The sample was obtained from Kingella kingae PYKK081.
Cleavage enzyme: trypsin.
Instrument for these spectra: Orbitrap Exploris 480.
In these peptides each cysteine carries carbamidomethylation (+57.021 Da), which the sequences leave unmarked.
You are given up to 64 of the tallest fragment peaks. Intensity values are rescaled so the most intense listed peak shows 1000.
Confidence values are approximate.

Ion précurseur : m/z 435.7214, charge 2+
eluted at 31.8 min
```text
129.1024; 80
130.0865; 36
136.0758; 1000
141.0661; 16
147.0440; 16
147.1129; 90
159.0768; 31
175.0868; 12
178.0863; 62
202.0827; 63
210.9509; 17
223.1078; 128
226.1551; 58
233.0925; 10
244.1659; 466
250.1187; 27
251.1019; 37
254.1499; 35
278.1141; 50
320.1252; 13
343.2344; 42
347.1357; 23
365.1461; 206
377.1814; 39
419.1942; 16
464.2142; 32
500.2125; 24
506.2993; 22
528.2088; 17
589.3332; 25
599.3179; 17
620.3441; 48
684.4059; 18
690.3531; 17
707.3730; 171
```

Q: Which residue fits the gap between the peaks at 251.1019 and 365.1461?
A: They sit 114.0442 apart, and that matches asparagine (N) (residue mass 114.0429).

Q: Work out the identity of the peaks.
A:
136.0758	imm(Y)
244.1659	y2+
365.1461	b3+
707.3730	y6+
223.1078	a2+
147.1129	y1+
129.1024	y1-H2O+
202.0827	internal-SN
226.1551	y2-H2O+
278.1141	internal-NY
620.3441	y5+
343.2344	y3+
377.1814	internal-NYV
251.1019	b2+
130.0865	y1-NH3+
464.2142	internal-SNYV
250.1187	internal-NY-CO
500.2125	a4+
347.1357	b3-H2O+
506.2993	y4+
528.2088	b4+
690.3531	y6-NH3+
233.0925	b2-H2O+

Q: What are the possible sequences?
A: YSNYVPK
Match confidence: 0.99

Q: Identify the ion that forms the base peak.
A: m/z: 136.0758 | Ion: imm(Y) | Description: the immonium ion of tyrosine

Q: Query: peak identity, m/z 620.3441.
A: Identity of m/z 620.3441: y5+ - the last 5 residues (NYVPK), charge 1+.

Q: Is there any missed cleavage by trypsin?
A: None.

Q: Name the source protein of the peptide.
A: Tfp pilus assembly protein PilV (NCTC10529_01294, A0AAX2J533), residues 83 to 89.